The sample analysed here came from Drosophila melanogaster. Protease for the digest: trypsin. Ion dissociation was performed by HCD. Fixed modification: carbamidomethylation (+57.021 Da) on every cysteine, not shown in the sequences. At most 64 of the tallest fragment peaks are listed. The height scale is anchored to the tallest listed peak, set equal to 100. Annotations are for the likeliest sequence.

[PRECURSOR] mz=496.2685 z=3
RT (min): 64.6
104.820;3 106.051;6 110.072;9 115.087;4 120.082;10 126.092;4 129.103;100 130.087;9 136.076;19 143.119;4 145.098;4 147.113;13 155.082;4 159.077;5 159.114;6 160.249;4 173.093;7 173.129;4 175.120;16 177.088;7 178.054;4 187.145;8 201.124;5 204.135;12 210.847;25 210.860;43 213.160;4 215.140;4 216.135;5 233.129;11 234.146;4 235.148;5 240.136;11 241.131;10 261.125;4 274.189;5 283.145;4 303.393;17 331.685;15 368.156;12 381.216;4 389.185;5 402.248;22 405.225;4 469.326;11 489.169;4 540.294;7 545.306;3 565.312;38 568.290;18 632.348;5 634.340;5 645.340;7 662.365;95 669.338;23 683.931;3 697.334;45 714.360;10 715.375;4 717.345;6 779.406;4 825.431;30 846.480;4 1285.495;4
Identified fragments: y(1) at 175.12 | y(2) at 274.19 | y(3) at 402.25 | y(4) at 565.31 | y(5) at 662.37 | y(5) 2+ at 331.69 | b(3) at 405.23 | b(4) at 568.29 | b(5) at 697.33 | b(6) at 825.43 | y(5)-NH3 at 645.34 | b(2)-NH3 at 241.13 | a(4) at 540.29 | a(5) at 669.34 | internal PY-CO at 233.13 | internal PY at 261.13 | internal PYQ at 389.19 | imm. F at 120.08 | imm. Y at 136.08
Assignment: TRFYEKPYQVR
Reliability: 99%
PTMs: none
Elemental formula: C69H103N19O18
Error: +7.3 ppm
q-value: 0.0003
Protein match: Mitochondrial ribosomal protein S21, isoform A (mRpS21, Q8I0J3)
Organism: Drosophila melanogaster
Measured neutral mass: 1485.784 Da